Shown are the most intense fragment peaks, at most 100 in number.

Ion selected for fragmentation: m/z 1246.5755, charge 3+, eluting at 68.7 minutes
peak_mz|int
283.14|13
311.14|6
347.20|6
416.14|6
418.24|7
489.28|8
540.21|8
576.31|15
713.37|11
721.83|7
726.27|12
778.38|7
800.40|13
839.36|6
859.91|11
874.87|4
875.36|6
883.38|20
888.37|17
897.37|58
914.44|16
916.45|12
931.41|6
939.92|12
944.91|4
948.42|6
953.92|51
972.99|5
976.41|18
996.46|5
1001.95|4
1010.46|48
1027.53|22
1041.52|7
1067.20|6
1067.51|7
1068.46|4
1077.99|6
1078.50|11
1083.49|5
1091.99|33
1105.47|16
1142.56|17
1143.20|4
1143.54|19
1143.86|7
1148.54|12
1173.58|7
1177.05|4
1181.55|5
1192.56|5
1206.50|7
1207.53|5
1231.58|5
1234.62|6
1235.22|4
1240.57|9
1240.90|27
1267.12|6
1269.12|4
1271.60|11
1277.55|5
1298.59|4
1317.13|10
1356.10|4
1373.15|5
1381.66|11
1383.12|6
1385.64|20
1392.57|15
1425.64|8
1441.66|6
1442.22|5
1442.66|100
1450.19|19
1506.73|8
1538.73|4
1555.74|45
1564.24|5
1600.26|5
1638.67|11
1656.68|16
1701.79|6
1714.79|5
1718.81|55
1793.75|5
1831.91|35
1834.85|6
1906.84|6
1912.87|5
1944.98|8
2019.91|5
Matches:
1. YFNDADLHETADYTHIIYIGNEDLNSHSAATAR - very high
Formula: C163H237N45O57 | Calculated monoisotopic mass: 3736.7030 Da | Explained intensity: 84% | Bond coverage: 27 of 32 | From protein: Uncharacterized protein (Esi_0103_0021, D8LCE7) | Observed mass: 3736.705 Da | Residues the ladder does not order: Y1-F2, N3-D4, Y13-T14, T31-R33
Fragment assignments: 283.14 [a2] | 311.14 [b2] | 347.20 [y3] | 416.14 [internal-NDAD] | 418.24 [y4] | 489.28 [y5] | 540.21 [b4] | 576.31 [y6] | 713.37 [y7] | 721.83 [y14++] | 726.27 [b6] | 778.38 [y15++] | 800.40 [y8] | 839.36 [b7] | 859.91 [y16++] | 888.37 [b15-H2O++] | 897.37 [b15++] | 914.44 [y9] | 916.45 [y17++] | 944.91 [b16-H2O++] | 948.42 [a8] | 953.92 [b16++] | 972.99 [y18++] | 976.41 [b8] | 1001.95 [b17-NH3++] | 1010.46 [b17++] | 1027.53 [y10] | 1041.52 [y19++] | 1083.49 [b18-NH3++] | 1091.99 [b18++] | 1105.47 [b9] | 1142.56 [y11] | 1143.20 [y31+++] | 1148.54 [b19++] | 1173.58 [y21++] | 1177.05 [b20++] | 1206.50 [b10] | 1240.57 [p-H2O+++] | 1240.90 [p-NH3+++] | 1271.60 [y12] | 1277.55 [b11] | 1298.59 [b22++] | 1317.13 [y24++] | 1356.10 [b23++] | 1373.15 [y25-NH3++] | 1381.66 [y25++] | 1385.64 [y13] | 1392.57 [b12] | 1425.64 [y14-NH3] | 1441.66 [y26-NH3++] | 1442.66 [y14] | 1450.19 [y26++] | 1506.73 [y27++] | 1538.73 [y15-NH3] | 1555.74 [y15] | 1564.24 [y28++] | 1638.67 [b14-H2O] | 1656.68 [b14] | 1701.79 [y16-NH3] | 1718.81 [y16] | 1793.75 [b15] | 1831.91 [y17] | 1906.84 [b16] | 1944.98 [y18] | 2019.91 [b17]

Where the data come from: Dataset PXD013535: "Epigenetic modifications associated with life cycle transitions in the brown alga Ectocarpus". The specimen is from Ectocarpus siliculosus. Conditions of this sample: strain: Ec32; material: histones from isolated nuclei; extract: acid-extracted histones, SDS-PAGE gel band, protease digest. Digest: trypsin. For these measurements the instrument was Q Exactive HF-X and fragmentation was done by HCD.